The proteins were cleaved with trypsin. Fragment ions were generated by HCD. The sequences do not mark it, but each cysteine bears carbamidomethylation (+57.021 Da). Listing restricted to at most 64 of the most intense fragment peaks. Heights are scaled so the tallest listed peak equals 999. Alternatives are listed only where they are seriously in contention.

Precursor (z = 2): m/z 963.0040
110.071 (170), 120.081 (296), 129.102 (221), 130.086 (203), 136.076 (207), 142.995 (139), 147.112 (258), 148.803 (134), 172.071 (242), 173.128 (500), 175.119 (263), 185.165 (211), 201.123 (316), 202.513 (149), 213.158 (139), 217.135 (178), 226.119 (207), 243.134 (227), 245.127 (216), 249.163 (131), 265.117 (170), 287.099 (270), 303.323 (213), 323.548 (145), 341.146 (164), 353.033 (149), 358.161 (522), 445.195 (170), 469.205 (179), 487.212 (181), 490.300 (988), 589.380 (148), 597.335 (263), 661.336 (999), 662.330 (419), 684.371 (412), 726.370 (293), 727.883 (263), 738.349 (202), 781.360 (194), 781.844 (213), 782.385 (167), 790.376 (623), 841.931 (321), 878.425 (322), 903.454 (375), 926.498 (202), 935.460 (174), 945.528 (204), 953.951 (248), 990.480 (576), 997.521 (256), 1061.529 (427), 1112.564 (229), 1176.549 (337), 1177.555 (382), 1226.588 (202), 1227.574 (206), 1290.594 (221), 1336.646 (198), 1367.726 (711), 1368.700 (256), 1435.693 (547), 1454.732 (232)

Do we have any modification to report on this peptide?
Modifications to report: none.

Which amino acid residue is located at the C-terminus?
Lysine (K)

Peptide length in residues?
A total of 17 residues.

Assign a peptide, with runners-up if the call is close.
LEDLSPSTHNLEVPFVK (secure)

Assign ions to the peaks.
110.071: immonium H
120.081: immonium F
129.102: y1-H2O
130.086: y1-NH3
147.112: y1
243.134: b2
358.161: b3
490.300: y4
589.380: y5
684.371: y12(2+)
727.883: y13(2+)
841.931: y15(2+)
945.528: y8
1336.646: b12
1367.726: y12
1435.693: b13

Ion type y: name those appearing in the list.
y1, y4, y5, y8, y12, y13 and y15.

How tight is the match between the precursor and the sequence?
Theoretical m/z = 963.0044, thus error = -0.4 ppm.

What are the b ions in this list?
b2, b3, b12 and b13.